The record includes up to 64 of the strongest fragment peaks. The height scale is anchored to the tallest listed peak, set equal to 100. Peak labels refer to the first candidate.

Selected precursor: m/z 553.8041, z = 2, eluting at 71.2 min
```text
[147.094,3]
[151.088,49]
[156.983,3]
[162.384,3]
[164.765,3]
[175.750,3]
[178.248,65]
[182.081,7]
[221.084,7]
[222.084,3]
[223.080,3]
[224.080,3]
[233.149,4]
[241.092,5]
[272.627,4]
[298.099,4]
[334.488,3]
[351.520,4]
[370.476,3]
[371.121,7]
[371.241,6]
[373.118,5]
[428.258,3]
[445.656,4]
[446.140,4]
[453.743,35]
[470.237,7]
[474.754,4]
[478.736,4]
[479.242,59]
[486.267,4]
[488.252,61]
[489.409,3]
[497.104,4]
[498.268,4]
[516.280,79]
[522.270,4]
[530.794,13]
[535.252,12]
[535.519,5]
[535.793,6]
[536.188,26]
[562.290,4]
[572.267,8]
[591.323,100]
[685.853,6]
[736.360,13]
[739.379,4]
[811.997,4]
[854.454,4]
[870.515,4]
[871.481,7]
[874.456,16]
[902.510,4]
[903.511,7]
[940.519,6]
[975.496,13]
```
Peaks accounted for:
233.15 → y2 +TL
516.28 → y4 +PW
736.36 → y6 +GY
371.24 → b3 +RTI
428.26 → b4 +G
591.32 → b5 +Y
874.46 → b7 +PW
975.50 → b8 +T
488.25 → b8^2
498.27 → y4-H2O
479.24 → b8-H2O^2
Putative peptide: RTIGYPWTL
Probability: 0.99
Matched intensity: 49%
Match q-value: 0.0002
Protein match: Oxidation resistance protein 1 (OXR1, Q8N573)
Protein's organism: Homo sapiens
Observed mass: 1105.594 Da
Order not fixed by the main ion series: R1-I3, P6-W7

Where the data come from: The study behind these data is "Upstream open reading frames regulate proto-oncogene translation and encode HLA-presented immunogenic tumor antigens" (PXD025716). Sampled organism(s): Homo sapiens. Conditions of this sample: material: CD34-enriched hematopoietic progenitor cells from mobilized blood; clinical group: benign (no hematological malignancy); extract: HLA class I peptides (W6/32 immunoaffinity); method: nano-LC-MS/MS, Orbitrap Fusion Lumos, CID, positive. No enzymatic digestion preceded the measurement of these peptides. For these spectra the fragmentation method was CID.